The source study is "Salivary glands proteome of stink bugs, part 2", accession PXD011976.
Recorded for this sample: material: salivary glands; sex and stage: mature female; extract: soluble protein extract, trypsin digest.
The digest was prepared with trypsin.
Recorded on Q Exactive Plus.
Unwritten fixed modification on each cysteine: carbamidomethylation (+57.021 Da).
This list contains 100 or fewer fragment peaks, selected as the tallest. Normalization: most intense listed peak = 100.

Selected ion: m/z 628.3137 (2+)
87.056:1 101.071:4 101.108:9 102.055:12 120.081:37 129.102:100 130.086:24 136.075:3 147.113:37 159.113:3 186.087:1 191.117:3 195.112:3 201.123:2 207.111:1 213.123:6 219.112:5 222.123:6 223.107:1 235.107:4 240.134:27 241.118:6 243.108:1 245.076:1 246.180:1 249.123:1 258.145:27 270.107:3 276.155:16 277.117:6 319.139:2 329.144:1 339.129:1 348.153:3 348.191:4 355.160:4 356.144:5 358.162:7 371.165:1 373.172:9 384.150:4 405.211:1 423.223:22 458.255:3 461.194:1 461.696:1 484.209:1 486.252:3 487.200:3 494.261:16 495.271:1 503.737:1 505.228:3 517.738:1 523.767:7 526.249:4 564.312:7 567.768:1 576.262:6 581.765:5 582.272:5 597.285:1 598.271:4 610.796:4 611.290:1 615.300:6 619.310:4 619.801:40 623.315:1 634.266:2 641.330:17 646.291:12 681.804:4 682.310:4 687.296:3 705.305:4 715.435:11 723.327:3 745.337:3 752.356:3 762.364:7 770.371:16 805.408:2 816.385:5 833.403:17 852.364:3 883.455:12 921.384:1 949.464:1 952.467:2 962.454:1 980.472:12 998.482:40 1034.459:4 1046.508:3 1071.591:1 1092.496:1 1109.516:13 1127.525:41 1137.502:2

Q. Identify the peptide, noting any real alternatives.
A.
1) KEDLEFAFEK, 0.99

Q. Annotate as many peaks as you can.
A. y1-H2O 129.102; y9 1127.525; precursor-NH3(2+) 619.801; y8 998.482; y1 147.113; imm F 120.081; b2-H2O 240.134; b2 258.145; y1-NH3 130.086; y3 423.223; b7 833.403; y5 641.330; y4 494.261; y2 276.155; y6 770.371; b9 1109.516; imm E 102.055; y7 883.455; b8 980.472; a1 101.108; b3 373.172; b6 762.364; internal-EDL 358.162; b2-NH3 241.118; b5 615.300; internal-EF 277.117; b3-NH3 356.144; internal-FA 219.112; b5-NH3 598.271; precursor-H2O(2+) 619.310; b3-H2O 355.160; y6-H2O 752.356; internal-EFA 348.153; b4 486.252; internal-EDLE 487.200; b6-NH3 745.337; internal-FA-CO 191.117; internal-DLEF 505.228; a7 805.408; b8-H2O 962.454; b9-NH3 1092.496; b5-H2O 597.285; internal-EF-CO 249.123; y3-H2O 405.211; internal-ED 245.076; y5-H2O 623.315